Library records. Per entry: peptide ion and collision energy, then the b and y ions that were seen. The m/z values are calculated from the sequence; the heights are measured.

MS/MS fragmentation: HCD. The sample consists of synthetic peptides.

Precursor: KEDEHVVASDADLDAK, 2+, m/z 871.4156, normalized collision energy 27
(218.1499 908) <y2+>
(333.1768 272) <y3+>
(373.1718 363) <b3+>
(446.2609 363) <y4+>
(632.3250 363) <y6+>
(639.2733 363) <b5+>
(738.3417 818) <b6+>
(742.8468 272) <y14++>
(762.8442 272) <b14++>
(798.3629 454) <b15++>
(807.3681 454) <y15++>
(834.3840 363) <y8+>
(837.4101 636) <b7+>
(905.4211 908) <y9+>
(908.4472 454) <b8+>
(1004.4895 999) <y10+>
(1240.6168 272) <y12+>
(1296.5702 272) <b12+>
(1524.6813 272) <b14+>

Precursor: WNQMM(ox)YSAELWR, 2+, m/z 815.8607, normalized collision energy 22
(175.1190 380) <y1+>
(301.1295 571) <b2+>
(361.1983 380) <y2+>
(429.1881 571) <b3+>
(474.2823 380) <y3+>
(560.2286 238) <b4+>
(603.3250 333) <y4+>
(665.7996 761) <y10++>
(674.3621 285) <y5+>
(707.2640 95) <b5+>
(722.8210 285) <y11++>
(761.3940 714) <y6+>
(870.3273 95) <b6+>
(924.4574 619) <y7+>
(1071.4928 809) <y8+>
(1157.4391 95) <b9+>
(1202.5333 999) <y9+>
(1270.5231 95) <b10+>
(1330.5918 571) <y10+>
(1444.6348 143) <y11+>
(1456.6024 238) <b11+>

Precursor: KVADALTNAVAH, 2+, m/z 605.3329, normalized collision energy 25
(156.0768 999) <y1+>
(227.1139 669) <y2+>
(228.1707 230) <b2+>
(299.2078 100) <b3+>
(326.1823 100) <y3+>
(397.2194 70) <y4+>
(407.2269 10) <b8++>
(414.2347 290) <b4+>
(442.7455 80) <b9++>
(485.2718 110) <b5+>
(492.2797 40) <b10++>
(511.2623 90) <y5+>
(527.7982 20) <b11++>
(541.2855 40) <y11++>
(598.3559 190) <b6+>
(612.3100 320) <y6+>
(699.4036 60) <b7+>
(725.3940 230) <y7+>
(796.4312 340) <y8+>
(813.4465 50) <b8+>
(884.4836 150) <b9+>
(911.4581 210) <y9+>
(982.4952 889) <y10+>
(983.5520 529) <b10+>
(1054.5891 669) <b11+>
(1081.5636 320) <y11+>

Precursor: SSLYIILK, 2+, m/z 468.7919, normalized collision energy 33
(147.1128 340) <y1+>
(175.0713 380) <b2+>
(260.1969 589) <y2+>
(288.1554 60) <b3+>
(373.2809 470) <y3+>
(381.7598 20) <y6++>
(451.2187 60) <b4+>
(486.3650 450) <y4+>
(564.3028 20) <b5+>
(649.4283 999) <y5+>
(762.5124 480) <y6+>
(849.5444 130) <y7+>

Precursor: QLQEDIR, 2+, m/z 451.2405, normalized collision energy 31
(175.1190 190) <y1+>
(242.1499 70) <b2+>
(288.2030 999) <y2+>
(330.6692 10) <y5++>
(403.2299 150) <y3+>
(532.2725 270) <y4+>
(660.3311 440) <y5+>
(773.4152 70) <y6+>

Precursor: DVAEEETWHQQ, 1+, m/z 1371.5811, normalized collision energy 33
(215.1026 40) <b2+>
(275.1350 130) <y2+>
(286.1397 70) <b3+>
(412.1939 999) <y3+>
(415.1823 100) <b4+>
(544.2249 110) <b5+>
(598.2732 220) <y4+>
(673.2675 100) <b6+>
(699.3209 150) <y5+>
(774.3152 200) <b7+>
(828.3635 70) <y6+>
(957.4061 60) <y7+>
(960.3945 50) <b8+>
(1086.4487 20) <y8+>
(1097.4534 200) <b9+>
(1157.4858 30) <y9+>
(1225.5120 140) <b10+>
(1256.5542 20) <y10+>

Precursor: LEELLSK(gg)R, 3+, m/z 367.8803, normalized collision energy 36
(175.1190 619) <y1+>
(243.1339 739) <b2+>
(372.1765 260) <b3+>
(417.2568 190) <y2+>
(504.2889 999) <y3+>
(617.3729 629) <y4+>
(730.4570 180) <y5+>

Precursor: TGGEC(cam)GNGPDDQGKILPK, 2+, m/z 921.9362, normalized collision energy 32
(147.1128 150) <y1+>
(159.0764 40) <b2+>
(216.0979 90) <b3+>
(244.1656 999) <y2+>
(345.1405 140) <b4+>
(357.2496 210) <y3+>
(470.3337 50) <y4+>
(505.1711 50) <b5+>
(655.4501 50) <y6+>
(676.2355 50) <b7+>
(733.2570 40) <b8+>
(749.8696 110) <y14++>
(783.5087 120) <y7+>
(814.3909 50) <y15++>
(842.9016 30) <y16++>
(871.4124 50) <y17++>
(898.5356 90) <y8+>
(1060.3636 60) <b11+>
(1110.6154 150) <y10+>
(1167.6368 200) <y11+>
(1281.6797 50) <y12+>
(1338.7012 100) <y13+>
(1486.6227 80) <b15+>
(1498.7318 30) <y14+>
(1599.7068 170) <b16+>

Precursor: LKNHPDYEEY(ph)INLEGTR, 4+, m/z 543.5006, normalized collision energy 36
(175.1190 440) <y1+>
(276.1666 70) <y2+>
(333.1881 999) <y3+>
(462.2307 739) <y4+>
(493.2881 220) <b4+>
(499.2405 170) <b8++>
(563.7618 589) <b9++>
(575.3148 370) <y5+>
(685.2767 490) <b10++>
(689.3577 200) <y6+>
(705.3679 90) <b6+>
(868.4312 80) <b7+>
(997.4738 190) <b8+>
(1126.5164 170) <b9+>
(1369.5460 60) <b10+>

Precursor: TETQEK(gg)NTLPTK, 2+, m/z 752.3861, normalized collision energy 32
(147.1128 150) <y1+>
(231.0975 300) <b2+>
(248.1605 170) <y2+>
(332.1452 30) <b3+>
(345.2133 999) <y3+>
(458.2973 90) <y4+>
(460.2038 40) <b4+>
(559.3450 50) <y5+>
(589.2464 40) <b5+>
(637.3409 120) <y10++>
(673.3879 140) <y6+>
(831.3843 30) <b6+>
(915.5258 200) <y7+>
(1044.5684 230) <y8+>
(1046.4749 50) <b8+>
(1159.5590 50) <b9+>
(1172.6270 100) <y9+>
(1273.6747 160) <y10+>

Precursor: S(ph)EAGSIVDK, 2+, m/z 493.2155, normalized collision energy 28
(147.1128 110) <y1+>
(262.1397 160) <y2+>
(297.0482 70) <b2+>
(345.1951 30) <y7++>
(361.2082 90) <y3+>
(368.0854 50) <b3+>
(409.7163 20) <y8++>
(474.2922 60) <y4+>
(561.3243 70) <y5+>
(618.3457 999) <y6+>
(689.3828 799) <y7+>
(818.4254 130) <y8+>

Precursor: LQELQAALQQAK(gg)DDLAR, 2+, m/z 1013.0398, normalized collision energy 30
(175.1190 130) <y1+>
(242.1499 639) <b2+>
(246.1561 100) <y2+>
(359.2401 230) <y3+>
(371.1925 999) <b3+>
(474.2671 220) <y4+>
(484.2766 270) <b4+>
(589.2940 290) <y5+>
(612.3351 130) <b5+>
(671.8573 30) <y11++>
(683.3723 200) <b6+>
(707.3759 80) <y12++>
(754.4094 300) <b7+>
(771.4052 80) <y13++>
(827.9472 160) <y14++>
(831.4319 280) <y6+>
(867.4935 160) <b8+>
(892.4685 180) <y15++>
(902.4690 509) <y7+>
(956.4978 150) <y16++>
(995.5520 150) <b9+>
(1030.5276 569) <y8+>
(1158.5862 839) <y9+>
(1194.6477 50) <b11+>
(1271.6703 769) <y10+>
(1342.7074 809) <y11+>
(1413.7445 809) <y12+>
(1436.7856 40) <b12+>
(1541.8031 390) <y13+>
(1654.8871 100) <y14+>
(1666.8395 30) <b14+>
(1783.9297 50) <y15+>